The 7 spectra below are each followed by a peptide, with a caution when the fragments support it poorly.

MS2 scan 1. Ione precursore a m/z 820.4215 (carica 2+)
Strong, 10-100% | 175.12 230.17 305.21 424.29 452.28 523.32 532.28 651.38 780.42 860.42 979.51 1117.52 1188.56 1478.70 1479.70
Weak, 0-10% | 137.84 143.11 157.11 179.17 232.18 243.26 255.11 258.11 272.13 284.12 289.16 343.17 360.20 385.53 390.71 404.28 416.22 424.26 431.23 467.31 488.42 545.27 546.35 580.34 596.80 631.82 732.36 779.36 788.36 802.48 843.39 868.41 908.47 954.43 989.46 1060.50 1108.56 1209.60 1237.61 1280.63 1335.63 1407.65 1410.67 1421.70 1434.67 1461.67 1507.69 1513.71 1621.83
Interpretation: (+304.21)-FAGAEQAETAANR, probability 99%
Modifications: a TMTpro tag on the N-terminus
Fragment ions: 157.11 y1-H2O, 175.12 y1, 258.11 internal-EQ, 272.13 y2-NH3, 289.16 y2, 305.21 intact tag, 343.17 y3-NH3, 360.20 y3, 424.29 a1, 431.23 y4, 452.28 b1, 523.32 b2, 532.28 y5, 580.34 b3, 651.38 b4, 732.36 y7, 780.42 b5, 843.39 y8-NH3, 860.42 y8, 908.47 b6, 979.51 b7, 989.46 y9, 1060.50 y10, 1108.56 b8, 1117.52 y11, 1188.56 y12, 1209.60 b9, 1280.63 b10

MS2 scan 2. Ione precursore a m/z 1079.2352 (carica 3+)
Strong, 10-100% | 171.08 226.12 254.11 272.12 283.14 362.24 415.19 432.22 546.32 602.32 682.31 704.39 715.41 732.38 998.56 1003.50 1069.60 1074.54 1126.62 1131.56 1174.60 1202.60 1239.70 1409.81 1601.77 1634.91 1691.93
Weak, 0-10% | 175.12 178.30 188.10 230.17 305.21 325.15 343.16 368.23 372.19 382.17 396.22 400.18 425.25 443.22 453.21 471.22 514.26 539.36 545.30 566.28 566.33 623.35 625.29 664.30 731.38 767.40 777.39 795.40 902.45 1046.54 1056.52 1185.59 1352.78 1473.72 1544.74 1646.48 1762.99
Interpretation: (+304.21)-GPSGEP(+15.99)GTAGAP(+15.99)GTAGPQGLLGAP(+15.99)GILGLP(+15.99)GSR, probability 75%; else something else, probability 25%
Fragment ions: 171.08 internal-P(+15.99)G, 175.12 y1, 226.12 internal-PQ, 254.11 internal-P(+15.99)GT-H2O, 272.12 internal-P(+15.99)GT, 283.14 internal-GPQ, 305.21 intact tag, 343.16 internal-P(+15.99)GTA, 362.24 b1, 396.22 internal-PQGL, 400.18 internal-P(+15.99)GTAG, 415.19 y4-NH3, 432.22 y4, 471.22 internal-P(+15.99)GTAGA, 545.30 y5, 546.32 b3, 566.33 internal-PQGLLG, 602.32 y6, 704.39 a5, 715.41 y7, 732.38 b5, 902.45 b7, 998.56 y10, 1003.50 b8, 1046.54 a9, 1056.52 b9-H2O, 1069.60 y11, 1074.54 b9, 1126.62 y12, 1131.56 b10, 1174.60 a11, 1202.60 b11, 1239.70 y13, 1352.78 y14, 1409.81 y15, 1473.72 b14, 1544.74 b15, 1601.77 b16, 1634.91 y17, 1691.93 y18, 1762.99 y19

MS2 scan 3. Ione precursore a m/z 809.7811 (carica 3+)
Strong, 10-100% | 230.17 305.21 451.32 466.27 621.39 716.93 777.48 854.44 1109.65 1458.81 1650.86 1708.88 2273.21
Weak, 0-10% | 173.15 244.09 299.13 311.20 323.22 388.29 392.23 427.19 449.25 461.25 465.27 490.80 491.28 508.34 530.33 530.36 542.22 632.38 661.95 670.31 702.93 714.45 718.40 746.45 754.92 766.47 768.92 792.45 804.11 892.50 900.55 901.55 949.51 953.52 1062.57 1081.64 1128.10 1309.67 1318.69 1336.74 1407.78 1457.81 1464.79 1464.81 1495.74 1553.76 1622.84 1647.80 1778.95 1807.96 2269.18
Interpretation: (+304.21)-GEK(+304.21)GEP(+15.99)GGAGADGVP(+15.99)GK(+304.21), probability 70%; else something else, probability 30%
Fragment ions: 244.09 internal-GAD, 299.13 internal-P(+15.99)GGA, 305.21 intact tag, 311.20 y3^2, 427.19 internal-P(+15.99)GGAGA, 451.32 y1, 490.80 b4^2, 491.28 b2, 508.34 y2, 621.39 y3, 777.48 y5, 804.11 prec-NH3^3, 854.44 b13^2, 892.50 y6, 1081.64 a5, 1109.65 b5, 1318.69 y12, 1336.74 b8, 1407.78 b9, 1464.79 b10, 1650.86 b12

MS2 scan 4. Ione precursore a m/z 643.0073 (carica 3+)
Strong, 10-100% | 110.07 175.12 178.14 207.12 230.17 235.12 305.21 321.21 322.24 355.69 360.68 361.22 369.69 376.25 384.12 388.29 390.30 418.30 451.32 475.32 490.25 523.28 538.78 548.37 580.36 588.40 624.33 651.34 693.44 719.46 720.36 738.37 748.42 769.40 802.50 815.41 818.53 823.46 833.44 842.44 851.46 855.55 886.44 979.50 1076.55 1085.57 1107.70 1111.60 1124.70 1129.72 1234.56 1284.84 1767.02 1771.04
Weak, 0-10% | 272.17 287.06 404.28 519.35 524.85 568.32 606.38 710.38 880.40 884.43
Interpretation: [+304.2071]-W[+31.9898]QSLPHC[+45.9877]IEK[+304.2071], probability 40%; else something else, probability 60%
Fragment ions: 110.07 imm H, 207.12 internal-PH-CO, 235.12 internal-PH, 287.06 internal-HC[+45.9877], 305.21 intact tag, 384.12 internal-PHC[+45.9877], 451.32 y1, 490.25 y5^2, 523.28 b1, 538.78 y6^2, 580.36 y2, 651.34 b2, 693.44 y3, 710.38 a3, 720.36 b3-H2O, 738.37 b3, 823.46 a4, 833.44 b4-H2O, 842.44 y4, 851.46 b4, 979.50 y5, 1076.55 y6, 1085.57 b6, 1234.56 b7

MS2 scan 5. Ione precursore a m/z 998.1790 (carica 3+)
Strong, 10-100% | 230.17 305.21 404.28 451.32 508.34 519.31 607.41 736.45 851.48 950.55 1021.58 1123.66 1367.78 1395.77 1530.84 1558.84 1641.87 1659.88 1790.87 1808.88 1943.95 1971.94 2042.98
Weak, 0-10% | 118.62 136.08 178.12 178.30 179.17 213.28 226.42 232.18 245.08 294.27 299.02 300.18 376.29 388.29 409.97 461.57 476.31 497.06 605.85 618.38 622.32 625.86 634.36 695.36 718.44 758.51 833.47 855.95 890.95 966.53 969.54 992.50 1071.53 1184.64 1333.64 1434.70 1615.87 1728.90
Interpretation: [+304.2071]-VDK[+304.2071]GDSGQYTC[+45.9877]YAVN[+0.9840]EVGK[+304.2071], probability 90%
Species: Mus musculus
Fragment ions: 136.08 imm Y, 245.08 internal-N[+0.9840]E, 305.21 intact tag, 376.29 a1, 404.28 b1, 451.32 y1, 476.31 b3^2, 508.34 y2, 519.31 b2, 605.85 b6^2, 607.41 y3, 634.36 b7^2, 718.44 y4-H2O, 736.45 y4, 833.47 y5-H2O, 851.48 y5, 950.55 y6, 992.50 prec-NH3^3, 1021.58 y7, 1071.53 b14^2, 1123.66 b5, 1184.64 y8, 1333.64 y9, 1367.78 a8, 1395.77 b8, 1434.70 y10, 1530.84 a9, 1558.84 b9, 1641.87 b10-H2O, 1659.88 b10, 1790.87 b11-H2O, 1808.88 b11, 1943.95 a12, 1971.94 b12, 2042.98 b13

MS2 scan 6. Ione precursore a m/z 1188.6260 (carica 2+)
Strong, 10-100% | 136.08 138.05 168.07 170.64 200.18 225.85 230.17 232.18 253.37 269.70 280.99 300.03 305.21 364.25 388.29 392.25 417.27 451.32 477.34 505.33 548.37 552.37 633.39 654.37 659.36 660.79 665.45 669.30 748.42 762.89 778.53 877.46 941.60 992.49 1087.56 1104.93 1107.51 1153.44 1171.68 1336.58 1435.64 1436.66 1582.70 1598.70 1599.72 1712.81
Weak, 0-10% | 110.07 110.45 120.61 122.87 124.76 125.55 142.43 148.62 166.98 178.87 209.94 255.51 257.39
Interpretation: (+304.21)-SLQDEDDNDVYILTK(+304.21), probability 99%
Modifications: a TMTpro tag on the N-terminus and a TMTpro tag on K15 | Species: Mus musculus
Fragment ions: 136.08 imm Y, 305.21 intact tag, 364.25 a1, 392.25 b1, 451.32 y1, 477.34 a2, 505.33 b2, 552.37 y2, 633.39 b3, 665.45 y3, 748.42 b4, 778.53 y4, 877.46 b5, 941.60 y5, 992.49 b6, 1107.51 b7, 1336.58 b9, 1435.64 b10, 1598.70 b11

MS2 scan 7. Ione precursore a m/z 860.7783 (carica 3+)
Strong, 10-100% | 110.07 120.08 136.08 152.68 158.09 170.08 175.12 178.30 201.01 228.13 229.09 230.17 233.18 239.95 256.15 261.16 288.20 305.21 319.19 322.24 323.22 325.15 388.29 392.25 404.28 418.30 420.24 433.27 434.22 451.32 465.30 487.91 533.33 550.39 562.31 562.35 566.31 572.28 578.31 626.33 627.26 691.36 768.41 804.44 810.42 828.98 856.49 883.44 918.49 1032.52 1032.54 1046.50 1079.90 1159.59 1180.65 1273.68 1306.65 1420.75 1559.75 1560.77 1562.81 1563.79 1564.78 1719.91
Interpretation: (+304.21)-QEELNNQLFLYDTHQNLR via the M+1 peak, probability 99%
Modifications: a TMTpro tag on the N-terminus | Species: Mus musculus
Fragment ions: 110.07 imm H, 120.08 imm F, 136.08 imm Y, 158.09 y1-NH3, 175.12 y1, 228.13 internal-LN, 229.09 internal-NN, 261.16 internal-LF, 288.20 y2, 305.21 intact tag, 433.27 b1, 562.31 b2, 691.36 b3, 768.41 y6, 804.44 b4, 883.44 y7, 918.49 b5, 1032.52 b6, 1046.50 y8, 1159.59 y9, 1273.68 b8, 1306.65 y10, 1420.75 b9

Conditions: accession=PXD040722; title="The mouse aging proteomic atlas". Organism: Mus musculus. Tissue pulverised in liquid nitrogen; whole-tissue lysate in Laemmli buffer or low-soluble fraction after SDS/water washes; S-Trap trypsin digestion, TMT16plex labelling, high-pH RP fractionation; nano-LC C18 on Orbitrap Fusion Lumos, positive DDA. The peptides come from proteins digested with trypsin. Spectrometer: Orbitrap Fusion Lumos.